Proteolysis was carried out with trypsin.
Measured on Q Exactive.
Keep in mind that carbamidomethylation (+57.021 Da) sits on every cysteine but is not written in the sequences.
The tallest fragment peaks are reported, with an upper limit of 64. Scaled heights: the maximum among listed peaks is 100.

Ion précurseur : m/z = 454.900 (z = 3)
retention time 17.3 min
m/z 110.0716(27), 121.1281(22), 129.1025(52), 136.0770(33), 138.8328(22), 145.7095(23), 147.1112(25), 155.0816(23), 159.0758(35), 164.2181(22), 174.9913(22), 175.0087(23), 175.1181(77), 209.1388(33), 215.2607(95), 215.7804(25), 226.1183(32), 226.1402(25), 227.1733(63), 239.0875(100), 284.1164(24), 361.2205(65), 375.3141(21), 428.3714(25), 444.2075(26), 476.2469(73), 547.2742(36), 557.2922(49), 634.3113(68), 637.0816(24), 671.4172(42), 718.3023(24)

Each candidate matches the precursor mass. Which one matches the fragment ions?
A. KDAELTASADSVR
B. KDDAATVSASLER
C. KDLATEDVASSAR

Best fit: A
Matching b and y ions: 7 for A, 1 for B and 1 for C.

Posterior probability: 99%
Fragment matches: [(175.1181, "y1"), (361.2205, "y3"), (476.2469, "y4"), (547.2742, "y5"), (634.3113, "y6"), (444.2075, "b4"), (557.2922, "b5"), (226.1183, "b2-H2O")]